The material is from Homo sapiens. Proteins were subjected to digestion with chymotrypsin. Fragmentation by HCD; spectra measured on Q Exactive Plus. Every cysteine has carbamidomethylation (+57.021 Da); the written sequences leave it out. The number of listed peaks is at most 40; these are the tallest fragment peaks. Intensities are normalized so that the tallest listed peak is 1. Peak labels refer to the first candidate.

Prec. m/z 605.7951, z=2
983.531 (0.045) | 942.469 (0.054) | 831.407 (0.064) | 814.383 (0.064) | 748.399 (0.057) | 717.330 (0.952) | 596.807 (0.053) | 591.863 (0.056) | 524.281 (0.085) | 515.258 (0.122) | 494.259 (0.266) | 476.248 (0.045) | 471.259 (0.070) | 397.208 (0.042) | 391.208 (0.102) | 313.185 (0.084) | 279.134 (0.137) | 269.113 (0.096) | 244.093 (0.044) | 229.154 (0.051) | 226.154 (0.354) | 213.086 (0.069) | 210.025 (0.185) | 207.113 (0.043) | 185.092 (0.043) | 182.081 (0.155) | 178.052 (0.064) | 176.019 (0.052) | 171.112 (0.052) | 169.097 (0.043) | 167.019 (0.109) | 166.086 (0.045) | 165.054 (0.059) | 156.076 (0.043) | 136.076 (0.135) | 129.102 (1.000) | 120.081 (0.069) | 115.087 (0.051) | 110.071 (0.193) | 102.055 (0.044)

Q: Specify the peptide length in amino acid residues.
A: A total of 10 residues.

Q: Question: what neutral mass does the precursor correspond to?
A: 1209.576 Da, the result of (m/z minus 1.00728) times 2.

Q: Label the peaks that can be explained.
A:
120.08: Imm-F
136.08: Imm-Y
182.08: y1
185.09: DP-CO internal
207.11: a2
213.09: DP internal
226.15: PK internal
269.11: y2
313.19: PKS internal
391.21: b3
397.21: y3
476.25: y4-H2O
494.26: y4
515.26: b9^2
717.33: b6
814.38: b7
942.47: b8

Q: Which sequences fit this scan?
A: {"SFRPNDPKSY": "99%"}